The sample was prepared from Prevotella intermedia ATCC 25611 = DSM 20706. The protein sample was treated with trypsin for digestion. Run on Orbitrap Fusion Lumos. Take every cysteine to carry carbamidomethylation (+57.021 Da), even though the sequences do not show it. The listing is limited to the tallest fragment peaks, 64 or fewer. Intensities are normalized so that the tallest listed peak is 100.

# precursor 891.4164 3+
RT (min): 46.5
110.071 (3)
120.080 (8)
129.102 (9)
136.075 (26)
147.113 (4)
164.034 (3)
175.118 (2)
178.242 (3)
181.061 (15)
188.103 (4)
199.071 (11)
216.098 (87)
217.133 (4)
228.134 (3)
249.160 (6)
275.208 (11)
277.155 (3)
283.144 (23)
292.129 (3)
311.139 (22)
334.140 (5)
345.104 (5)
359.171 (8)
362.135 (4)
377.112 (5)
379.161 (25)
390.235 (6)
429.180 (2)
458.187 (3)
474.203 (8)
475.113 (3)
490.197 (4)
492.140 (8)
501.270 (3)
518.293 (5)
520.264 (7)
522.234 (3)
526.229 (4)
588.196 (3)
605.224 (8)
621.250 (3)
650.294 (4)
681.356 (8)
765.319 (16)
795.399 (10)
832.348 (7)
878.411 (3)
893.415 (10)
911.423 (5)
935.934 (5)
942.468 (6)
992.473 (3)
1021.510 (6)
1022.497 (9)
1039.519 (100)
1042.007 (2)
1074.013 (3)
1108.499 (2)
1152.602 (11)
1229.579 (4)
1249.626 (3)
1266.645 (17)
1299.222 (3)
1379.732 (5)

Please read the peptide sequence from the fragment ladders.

Converting the precursor at m/z 891.4164 (3+) to neutral mass gives 2671.227 Da.

y ladder as read from the C-terminus, with water plus a proton (19.018) as the base:
y1 147.113: +128.095 = K
y2 275.208: +128.095 = K
y3 390.235: +115.027 = D
y4 518.293: +128.058 = Q
y5 681.356: +163.063 = Y
y6 795.399: +114.043 = N
y7 942.468: +147.069 = F
y8 1039.519: +97.051 = P
y9 1152.602: +113.083 = L/I
y10 1266.645: +114.043 = N
y11 1379.732: +113.087 = L/I
Delta (MH+ - last y): 1292.50 = a stretch that the mass alone does not identify

b series | from N-terminus | start H+ (1.007):
b2 216.098: +215.091 = perhaps N + T, or Q + S (order unknown)
b3 379.161: +163.063 = Y
b4 526.229: +147.068 = F

The complement of y 1379.732 lies 767.28 from b 526.229: a stretch that the mass alone does not identify

The steps fix {215.091}YF{767.28}LNLPFNYQDKK, where a mass stands for residues that they leave open. L = Leu or Ile.

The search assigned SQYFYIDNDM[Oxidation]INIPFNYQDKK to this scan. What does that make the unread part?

215.091 Da is SQ, whose residues add up to 215.091.
767.28 Da is YIDNDM[Oxidation], whose residues add up to 767.280.
Its calculated mass is 2671.226 Da, and the precursor gives 2671.227.

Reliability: secure, 99%
Ion assignments: 1039.519 is y8, 216.098 is b2, 136.075 is imm(Y), 379.161 is b3, 283.144 is internal YF-CO, 311.139 is internal YF, 1266.645 is y10, 765.319 is internal PFNYQD, 199.071 is b2-NH3, 1152.602 is y9, 275.208 is y2, 795.399 is y6, 1022.497 is y8-NH3, 129.102 is y1-H2O, 120.080 is imm(F), 474.203 is internal YFY, 681.356 is y5, 359.171 is internal PFN, 492.140 is internal DNDM[Oxidation], 520.264 is y8++, 249.160 is internal YI-CO, 942.468 is y7, 390.235 is y3, 1021.510 is y8-H2O, 518.293 is y4, 345.104 is internal DND, 935.934 is y15++, 1379.732 is y11, 377.112 is internal NDM[Oxidation], 147.113 is y1, 650.294 is internal PFNYQ, 362.135 is b3-NH3, 490.197 is internal NDM[Oxidation]I, 188.103 is a2, 526.229 is b4, 1074.013 is y17++, 1249.626 is y10-NH3, 522.234 is internal PFNY, 992.473 is y16++, 292.129 is internal QY, 501.270 is y4-NH3, 228.134 is internal IN, 458.187 is internal IDND, 277.155 is internal YI, 1042.007 is y17-CH4SO++